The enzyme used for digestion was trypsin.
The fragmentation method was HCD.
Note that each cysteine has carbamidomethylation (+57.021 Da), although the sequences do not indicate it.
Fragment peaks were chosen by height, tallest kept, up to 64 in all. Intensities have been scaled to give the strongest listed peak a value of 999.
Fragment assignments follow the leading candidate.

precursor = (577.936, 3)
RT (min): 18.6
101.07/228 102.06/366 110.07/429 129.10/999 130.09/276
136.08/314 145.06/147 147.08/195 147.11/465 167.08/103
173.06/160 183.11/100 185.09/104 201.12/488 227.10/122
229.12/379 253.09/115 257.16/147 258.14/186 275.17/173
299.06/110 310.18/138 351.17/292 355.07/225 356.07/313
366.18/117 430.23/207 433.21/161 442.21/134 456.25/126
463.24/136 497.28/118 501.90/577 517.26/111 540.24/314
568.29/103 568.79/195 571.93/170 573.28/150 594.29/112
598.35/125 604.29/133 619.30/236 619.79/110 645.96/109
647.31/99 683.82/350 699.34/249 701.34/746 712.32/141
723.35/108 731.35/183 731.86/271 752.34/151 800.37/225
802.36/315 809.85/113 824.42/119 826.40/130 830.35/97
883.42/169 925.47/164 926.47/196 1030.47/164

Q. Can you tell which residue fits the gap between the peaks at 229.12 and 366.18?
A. For a gap of 137.06, the match is histidine (H), with residue mass 137.06.

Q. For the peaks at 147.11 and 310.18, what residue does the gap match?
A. Peak-to-peak difference 163.07; matches tyrosine (Y), residue mass 163.06.

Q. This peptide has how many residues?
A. 15 residues.

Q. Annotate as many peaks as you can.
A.
mz,ion
147.11,y1 +K
310.18,y2 +Y
619.30,y11++
683.82,y12++ +E
752.34,y13++ +H
501.90,y13+++
809.85,y14++ +D
540.24,y14+++
229.12,b2 +LD
366.18,b3 +H
594.29,b5 +EV
129.10,y1-H2O
130.09,y1-NH3
147.08,y2-NH3++
201.12,a2
571.93,parent-H2O+++
101.07,imm Q
102.06,imm E
110.07,imm H
136.08,imm Y

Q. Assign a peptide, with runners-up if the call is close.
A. LDHEVEGGRGDEQYK (confidence 99%)